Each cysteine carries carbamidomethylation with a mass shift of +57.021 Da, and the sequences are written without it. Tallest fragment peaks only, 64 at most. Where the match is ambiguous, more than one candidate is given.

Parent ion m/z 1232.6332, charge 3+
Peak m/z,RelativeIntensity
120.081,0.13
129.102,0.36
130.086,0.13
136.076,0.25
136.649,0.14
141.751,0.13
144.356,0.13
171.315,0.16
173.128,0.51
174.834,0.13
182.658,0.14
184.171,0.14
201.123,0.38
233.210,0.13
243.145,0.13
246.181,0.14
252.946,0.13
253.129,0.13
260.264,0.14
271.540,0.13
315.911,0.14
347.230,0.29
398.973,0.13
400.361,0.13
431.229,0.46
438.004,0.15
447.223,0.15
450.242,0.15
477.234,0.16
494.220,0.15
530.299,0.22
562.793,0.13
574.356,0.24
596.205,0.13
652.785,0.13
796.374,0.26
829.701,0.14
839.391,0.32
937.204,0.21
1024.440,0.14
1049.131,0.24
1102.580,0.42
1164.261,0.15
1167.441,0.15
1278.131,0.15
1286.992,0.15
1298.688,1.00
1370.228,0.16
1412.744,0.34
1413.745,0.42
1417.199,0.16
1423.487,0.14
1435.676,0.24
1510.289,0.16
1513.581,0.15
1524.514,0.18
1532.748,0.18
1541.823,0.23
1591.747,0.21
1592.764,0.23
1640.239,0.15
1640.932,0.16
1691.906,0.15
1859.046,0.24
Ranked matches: {"SIFTVEGAEKEDEGVYTVTVKNPVGEDQVNLTVK as its M+1 isotope": "80%", "SIFTVEGAEKEDEGVYTVTVKN(+0.98)PVGEDQVNLTVK": "5%"}
Deamidation and a 13C precursor both add about 1 Da.
Source protein: Myosin-binding protein C, cardiac-type (MYBPC3, Q14896)
Protein positions: 734-767
Protein's organism: Homo sapiens
Peak assignments (top candidate): [(120.081, "imm. F"), (129.102, "y1-H2O+"), (130.086, "y1-NH3+"), (136.076, "imm. Y"), (173.128, "a2+"), (201.123, "b2+"), (243.145, "internal-KN"), (246.181, "y2+"), (347.230, "y3+"), (431.229, "b4-H2O+"), (450.242, "y8-NH3++"), (477.234, "internal-FTVE"), (530.299, "b5-H2O+"), (574.356, "y5+"), (796.374, "b15++"), (1102.580, "y10+"), (1298.688, "y12+"), (1412.744, "y13+"), (1413.745, "y13+ isotope"), (1435.676, "b13+"), (1591.747, "b15+"), (1592.764, "b15+ isotope")]

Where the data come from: The material is from Homo sapiens. Sample details: clinical group: histologically normal; time: fetal; material: heart; extract: basic reversed-phase peptide fractionation; method: basic reversed-phase fractionation, LTQ Orbitrap Elite; fraction: 04. The proteins had been digested by trypsin. Fragmentation = HCD.